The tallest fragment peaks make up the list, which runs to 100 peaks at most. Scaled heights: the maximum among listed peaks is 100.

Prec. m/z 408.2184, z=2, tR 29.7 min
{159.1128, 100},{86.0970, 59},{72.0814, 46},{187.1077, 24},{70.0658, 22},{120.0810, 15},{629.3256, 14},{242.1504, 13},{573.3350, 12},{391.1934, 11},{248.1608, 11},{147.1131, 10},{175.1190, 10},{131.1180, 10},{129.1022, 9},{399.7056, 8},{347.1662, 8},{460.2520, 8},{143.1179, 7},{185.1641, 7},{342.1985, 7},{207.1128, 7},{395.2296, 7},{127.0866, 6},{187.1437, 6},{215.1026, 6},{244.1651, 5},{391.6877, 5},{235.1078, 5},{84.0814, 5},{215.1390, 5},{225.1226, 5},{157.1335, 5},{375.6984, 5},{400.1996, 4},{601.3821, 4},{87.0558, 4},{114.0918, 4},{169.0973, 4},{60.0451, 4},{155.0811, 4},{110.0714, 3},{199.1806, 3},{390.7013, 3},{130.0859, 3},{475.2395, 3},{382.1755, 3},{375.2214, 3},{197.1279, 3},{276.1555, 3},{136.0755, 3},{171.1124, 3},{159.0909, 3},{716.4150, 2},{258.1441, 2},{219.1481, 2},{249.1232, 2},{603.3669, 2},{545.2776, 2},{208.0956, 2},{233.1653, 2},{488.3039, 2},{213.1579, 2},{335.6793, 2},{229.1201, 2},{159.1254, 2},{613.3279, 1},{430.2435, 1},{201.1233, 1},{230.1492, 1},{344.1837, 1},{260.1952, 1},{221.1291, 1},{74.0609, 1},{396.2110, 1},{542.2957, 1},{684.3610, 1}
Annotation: 147.1131 is y1, 248.1608 is y2, 395.2296 is y3, 542.2957 is y4, 629.3256 is y5, 187.1077 is b2, 129.1022 is y1-18, 130.0859 is y1-17, 230.1492 is y2-18, 169.0973 is b2-18, 60.0451 is a1, 159.1128 is a2, 399.7056 is prec-17^2, 207.1128 is SF-28 internal, 221.1291 is FT-28 internal, 235.1078 is SF internal, 249.1232 is FT internal, 382.1755 is SFF internal, 72.0814 is Imm-V, 74.0609 is Imm-T, 84.0814 is Imm-K-17, 120.0810 is Imm-F
Suggested sequence: SVSFFTK
Confidence in the match: 95%
Calculated mass: 814.4225 Da; Order taken from the database: S1-V2

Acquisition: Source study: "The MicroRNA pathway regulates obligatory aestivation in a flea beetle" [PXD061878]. Taxon: Psylliodes chrysocephalus. Sample conditions: material: whole body, adult females (pool of 4). Digestion of the proteins employed trypsin. MS/MS on Q Exactive, fragmentation by HCD.